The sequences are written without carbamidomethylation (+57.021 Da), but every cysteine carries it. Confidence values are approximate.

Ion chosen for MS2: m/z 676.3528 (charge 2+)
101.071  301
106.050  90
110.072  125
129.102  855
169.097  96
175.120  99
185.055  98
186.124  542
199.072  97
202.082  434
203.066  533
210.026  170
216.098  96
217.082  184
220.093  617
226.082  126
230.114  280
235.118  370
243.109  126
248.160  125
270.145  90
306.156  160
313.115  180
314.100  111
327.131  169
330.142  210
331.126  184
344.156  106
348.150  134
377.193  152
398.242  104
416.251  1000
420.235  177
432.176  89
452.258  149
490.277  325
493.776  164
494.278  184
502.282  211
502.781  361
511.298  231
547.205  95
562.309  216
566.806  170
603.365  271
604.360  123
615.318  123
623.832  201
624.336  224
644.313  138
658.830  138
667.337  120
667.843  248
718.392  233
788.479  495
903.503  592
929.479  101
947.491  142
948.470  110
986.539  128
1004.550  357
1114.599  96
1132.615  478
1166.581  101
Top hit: GKPHAALLDTQNS
Probability: 99%
Elemental formula: C57H94N18O20; Calculated mass: 1350.6892 Da; Backbone bonds with an ion: 8 of 12; From protein: Large ribosomal subunit protein uL2 (rplB, Q2SU30); Organism: Burkholderia thailandensis; Order taken from the database: G1-K2, P3-H4
Identified fragments:
- imm Q, 101.071
- y1+, 106.050
- imm H, 110.072
- b2-NH3+, 169.097
- b2+, 186.124
- int DT-H2O, 199.072
- y2-H2O+, 202.082
- y2-NH3+, 203.066
- int DT, 217.082
- y2+, 220.093
- int TQ, 230.114
- int PH, 235.118
- int QN, 243.109
- int PHA, 306.156
- y3-H2O+, 330.142
- y3-NH3+, 331.126
- int TQN, 344.156
- y3+, 348.150
- int PHAA, 377.193
- b4+, 420.235
- y4-NH3+, 432.176
- b9++, 452.258
- int PHAAL, 490.277
- b10-H2O++, 493.776
- b10-H2O++ isotope, 494.278
- b10++, 502.781
- y5-NH3+, 547.205
- b6+, 562.309
- b11++, 566.806
- int PHAALL, 603.365
- b12-NH3++, 615.318
- b12++, 623.832
- b12++ isotope, 624.336
- p-NH3++, 667.843
- b8+, 788.479
- b9+, 903.503
- b10-H2O+, 986.539
- b10+, 1004.550
- b11-H2O+, 1114.599
- b11+, 1132.615
- y11+, 1166.581

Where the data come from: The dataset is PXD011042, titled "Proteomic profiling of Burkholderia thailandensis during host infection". The study covers Homo sapiens and Burkholderia thailandensis. Sample conditions: extract: total lysate (input); fraction: gel band 10. enzyme=trypsin. MS/MS acquired on Q Exactive.